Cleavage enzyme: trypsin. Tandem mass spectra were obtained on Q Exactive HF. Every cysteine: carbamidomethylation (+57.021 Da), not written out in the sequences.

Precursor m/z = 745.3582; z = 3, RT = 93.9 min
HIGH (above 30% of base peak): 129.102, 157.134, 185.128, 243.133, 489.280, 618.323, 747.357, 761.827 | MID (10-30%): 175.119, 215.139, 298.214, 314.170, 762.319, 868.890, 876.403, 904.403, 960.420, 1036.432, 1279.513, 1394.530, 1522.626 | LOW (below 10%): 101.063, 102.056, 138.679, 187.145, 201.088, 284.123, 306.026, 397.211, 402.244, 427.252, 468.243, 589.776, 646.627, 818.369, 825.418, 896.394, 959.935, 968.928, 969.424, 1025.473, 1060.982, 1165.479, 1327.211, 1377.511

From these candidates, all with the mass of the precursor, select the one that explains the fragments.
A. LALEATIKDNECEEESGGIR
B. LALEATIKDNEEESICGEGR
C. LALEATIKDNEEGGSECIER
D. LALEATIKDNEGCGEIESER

A, namely LALEATIKDNECEEESGGIR. Match counts for b and y ions: 21 for A, 16 for B, 16 for C and 16 for D.

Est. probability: 99%
Ions assigned:
immonium E 102.056
a2 157.134
y1 175.119
b2 185.128
int. TI-CO 187.145
int. EA 201.088
int. TI 215.139
int. LE 243.133
b3 298.214
int. ALE 314.170
y4 402.244
b4 427.252
y5 489.280
y6 618.323
y7 747.357
y13 2+ 761.827
y14 2+ 818.369
y15 2+ 868.890
y8 876.403
y16 2+ 904.403
y17-H2O 2+ 959.935
y17-NH3 2+ 960.420
y17 2+ 968.928
y17 2+ 13C 969.424
y18 2+ 1025.473
y9 1036.432
y19 2+ 1060.982
y10 1165.479
y11 1279.513
y12-NH3 1377.511
y12 1394.530
y13 1522.626